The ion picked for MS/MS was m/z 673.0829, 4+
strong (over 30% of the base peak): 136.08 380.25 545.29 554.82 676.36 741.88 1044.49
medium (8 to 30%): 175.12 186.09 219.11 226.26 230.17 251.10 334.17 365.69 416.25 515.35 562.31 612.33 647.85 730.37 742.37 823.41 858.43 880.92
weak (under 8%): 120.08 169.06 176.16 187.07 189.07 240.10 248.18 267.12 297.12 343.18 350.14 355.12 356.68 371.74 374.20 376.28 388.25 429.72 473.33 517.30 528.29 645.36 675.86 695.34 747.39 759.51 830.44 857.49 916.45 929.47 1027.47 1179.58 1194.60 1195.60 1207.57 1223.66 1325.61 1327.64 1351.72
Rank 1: (tmt)-WEQGQADYMGADSFDNIK(tmt)R [0.99]
PTMs: a TMT 6/10/11-plex tag on the N-terminus and a TMT 6/10/11-plex tag on K18
Chemical formula: C112[13C]8H179N29[15N]2O37S
Precursor mass error: +0.6 ppm
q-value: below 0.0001
Organism: Homo sapiens
Neutral mass: 2688.302 Da
Peak annotations: 120.08 -> imm F | 136.08 -> imm Y | 175.12 -> y1 | 186.09 -> QG internal | 187.07 -> AD internal | 189.07 -> MG internal | 230.17 -> tag ion | 350.14 -> ADY internal | 371.74 -> y4-NH3^2 | 380.25 -> y4^2 | 388.25 -> a1 | 416.25 -> b1 | 515.35 -> y2-NH3 | 517.30 -> a2 | 545.29 -> b2 | 554.82 -> y7^2 | 612.33 -> y8^2 | 645.36 -> a3 | 647.85 -> y9^2 | 676.36 -> y10^2 | 730.37 -> b4 | 741.88 -> y11^2 | 759.51 -> y4 | 823.41 -> y12^2 | 830.44 -> a5 | 858.43 -> b5 | 880.92 -> y13^2 | 916.45 -> y14^2 | 929.47 -> b6 | 1027.47 -> b7-NH3 | 1044.49 -> b7 | 1223.66 -> y8 | 1351.72 -> y10

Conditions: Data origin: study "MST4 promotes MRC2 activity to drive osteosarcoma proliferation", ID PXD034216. Organism(s): Homo sapiens. For digestion, trypsin was used. For these measurements the instrument was Orbitrap Fusion and fragmentation was done by HCD.